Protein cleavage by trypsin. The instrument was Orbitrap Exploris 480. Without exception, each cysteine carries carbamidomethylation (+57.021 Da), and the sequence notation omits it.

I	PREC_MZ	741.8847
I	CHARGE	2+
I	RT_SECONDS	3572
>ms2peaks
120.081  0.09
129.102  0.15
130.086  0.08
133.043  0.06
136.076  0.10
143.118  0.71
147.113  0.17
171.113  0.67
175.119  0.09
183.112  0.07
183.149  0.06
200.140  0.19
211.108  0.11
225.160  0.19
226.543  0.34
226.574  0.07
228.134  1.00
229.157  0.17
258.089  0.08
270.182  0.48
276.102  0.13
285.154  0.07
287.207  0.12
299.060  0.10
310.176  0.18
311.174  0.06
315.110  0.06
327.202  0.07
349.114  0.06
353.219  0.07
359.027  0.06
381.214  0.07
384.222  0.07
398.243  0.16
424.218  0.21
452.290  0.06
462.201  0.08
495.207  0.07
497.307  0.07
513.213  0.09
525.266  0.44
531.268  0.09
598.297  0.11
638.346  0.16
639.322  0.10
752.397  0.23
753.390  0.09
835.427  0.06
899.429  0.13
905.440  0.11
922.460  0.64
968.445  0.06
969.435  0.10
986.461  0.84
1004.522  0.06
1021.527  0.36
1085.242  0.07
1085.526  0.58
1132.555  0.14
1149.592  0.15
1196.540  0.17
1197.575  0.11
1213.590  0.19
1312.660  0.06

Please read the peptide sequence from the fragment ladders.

The neutral mass calculated from the precursor m/z 741.8847 and charge 2+ is 1481.755 Da.

In the y series, reading runs from the C-terminus and begins at water plus a proton (19.018):
y1 147.113: +128.095 = K
y2 310.176: +163.063 = Y
y3 424.218: +114.042 = N
y4 525.266: +101.048 = T
y5 638.346: +113.080 = L/I
y6 752.397: +114.051 = N
y7 899.429: +147.032 = M(+15.99)
y8 986.461: +87.032 = S
y9 1085.526: +99.065 = V
y10 1213.590: +128.064 = Q
y11 1312.660: +99.070 = V
Delta mass, final y ion to intact peptide (MH+): 170.10 = tentatively A + V, or G + L/I, order unknown

Series: b; read from: N-terminus; start: a proton (1.007):
b2 171.113: +170.106 = tentatively A + V, or G + L/I, order unknown
b3 270.182: +99.069 = V
b4 398.243: +128.061 = Q
b5 497.307: +99.064 = V

These steps get as far as <170.106>VQVSM[+15.9949]NLTNYK, leaving the gaps open. L = Leu or Ile.

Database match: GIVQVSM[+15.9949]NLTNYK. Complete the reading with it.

- GI: calculated 170.106, observed 170.106
Peptide mass: 1481.755 Da (calculated).

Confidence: 0.99
Peaks accounted for:
mz,ion
129.102,y1-H2O
130.086,y1-NH3
136.076,imm Y
143.118,a2
147.113,y1
171.113,b2
200.140,internal VQ-CO
228.134,internal VQ
270.182,b3
310.176,y2
327.202,internal VQV
381.214,b4-NH3
398.243,b4
424.218,y3
462.201,internal QVSM[+15.9949]
497.307,b5
525.266,y4
598.297,y10-H2O++
638.346,y5
752.397,y6
835.427,y7-CH4SO
899.429,y7
922.460,y8-CH4SO
968.445,y8-H2O
969.435,y8-NH3
986.461,y8
1021.527,y9-CH4SO
1085.526,y9
1149.592,y10-CH4SO
1213.590,y10
1312.660,y11